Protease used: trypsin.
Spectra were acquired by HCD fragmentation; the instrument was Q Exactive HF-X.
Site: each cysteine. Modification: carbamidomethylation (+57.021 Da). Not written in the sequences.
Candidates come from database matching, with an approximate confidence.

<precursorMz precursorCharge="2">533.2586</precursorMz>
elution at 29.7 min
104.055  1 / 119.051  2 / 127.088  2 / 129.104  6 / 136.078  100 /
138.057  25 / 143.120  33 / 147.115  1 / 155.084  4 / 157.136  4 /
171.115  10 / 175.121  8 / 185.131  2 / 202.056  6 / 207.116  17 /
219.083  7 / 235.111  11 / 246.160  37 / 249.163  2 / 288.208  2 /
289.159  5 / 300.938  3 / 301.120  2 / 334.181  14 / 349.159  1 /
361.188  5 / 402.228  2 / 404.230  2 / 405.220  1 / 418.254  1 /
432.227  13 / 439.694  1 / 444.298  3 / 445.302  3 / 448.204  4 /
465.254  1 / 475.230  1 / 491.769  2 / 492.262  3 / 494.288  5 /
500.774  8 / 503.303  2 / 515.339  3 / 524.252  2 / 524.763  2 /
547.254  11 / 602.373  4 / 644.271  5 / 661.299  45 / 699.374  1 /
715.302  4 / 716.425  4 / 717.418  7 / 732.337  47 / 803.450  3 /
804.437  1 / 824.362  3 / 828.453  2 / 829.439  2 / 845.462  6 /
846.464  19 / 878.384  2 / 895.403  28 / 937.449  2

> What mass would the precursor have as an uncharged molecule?
Using (m/z − 1.00728) × 2, the mass is 1064.503 Da.

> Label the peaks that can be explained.
136.078 [imm Y], 143.120 [a2], 171.115 [b2], 175.121 [y1], 207.116 [YA-CO internal], 235.111 [YA internal], 246.160 [y2], 301.120 [AND internal], 334.181 [b3], 349.159 [YAN internal], 361.188 [y3], 405.220 [b4], 432.227 [y4], 439.694 [y8-NH3^2], 448.204 [y8^2], 524.252 [precursor-H2O^2], 547.254 [y5], 644.271 [y6-NH3], 661.299 [y6], 732.337 [y7], 878.384 [y8-NH3], 895.403 [y8]

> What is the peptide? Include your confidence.
GLYANDADAR (0.99)
Another precursor seems to contribute: AM(+15.99)ENSAGVLR (2+), giving 219.083 [b2], 288.208 [y2], 444.298 [y4], 515.339 [y5], 602.373 [y6], 845.462 [y8]